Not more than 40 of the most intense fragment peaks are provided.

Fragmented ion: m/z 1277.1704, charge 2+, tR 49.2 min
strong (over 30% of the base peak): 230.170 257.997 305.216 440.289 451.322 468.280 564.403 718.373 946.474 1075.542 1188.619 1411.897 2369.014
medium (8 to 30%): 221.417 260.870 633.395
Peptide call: [TMTpro]-YYSLDELSQGGVEEDLK[TMTpro] (0.90)
Precursor error: +4.7 ppm
Order not shown by the fragments: Y2-S3, L4-D5, S8-D15
Annotation: y1 +K[TMTpro] 451.32; y2 +L 564.40; b1 +[TMTpro]-Y 468.28; b3 +YS 718.37; b5 +LD 946.47; b6 +E 1075.54; b7 +L 1188.62; a1 440.29; cleaved tag 305.22

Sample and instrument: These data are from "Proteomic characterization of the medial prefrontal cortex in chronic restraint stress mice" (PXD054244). The origin of the sample is Mus musculus. Sample details: material: medial prefrontal cortex. Proteolytic enzyme: trypsin. Run on Orbitrap Fusion Lumos.